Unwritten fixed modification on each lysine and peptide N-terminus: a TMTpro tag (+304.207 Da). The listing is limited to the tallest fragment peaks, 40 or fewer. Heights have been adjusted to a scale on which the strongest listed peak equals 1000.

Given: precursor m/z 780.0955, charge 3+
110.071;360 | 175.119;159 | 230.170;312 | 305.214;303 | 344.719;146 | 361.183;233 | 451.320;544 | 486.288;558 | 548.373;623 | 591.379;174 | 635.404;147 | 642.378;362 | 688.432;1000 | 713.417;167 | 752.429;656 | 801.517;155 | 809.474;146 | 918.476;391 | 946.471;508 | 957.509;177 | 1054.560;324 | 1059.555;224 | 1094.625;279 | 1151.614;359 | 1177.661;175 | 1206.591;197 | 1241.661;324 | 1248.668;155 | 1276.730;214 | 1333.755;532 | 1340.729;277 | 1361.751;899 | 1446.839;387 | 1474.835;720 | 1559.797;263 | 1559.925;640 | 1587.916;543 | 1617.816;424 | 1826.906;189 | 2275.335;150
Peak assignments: y1 (451.320) | y2 (548.373) | y3 (635.404) | y5 (809.474) | b5 (946.471) | b6 (1059.555) | b7 (1206.591) | a5 (918.476) | immonium H (110.071) | tag ion (305.214)
Candidates, best first:
1) QFNDHLM(ox)PLISSSPK (confidence 99%)
Mods: oxidation on M7
Formula: C92[13C]14H170N22[15N]4O30S
Monoisotopic mass: 2337.2648 Da
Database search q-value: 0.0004
From protein: Exocyst complex component 5 (Exoc5, Q3TPX4)
Location: 499-513
Species: Mus musculus

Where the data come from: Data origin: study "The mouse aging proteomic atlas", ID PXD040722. Species sampled: Mus musculus. Proteolytic enzyme: trypsin. Spectra were acquired on Orbitrap Fusion Lumos.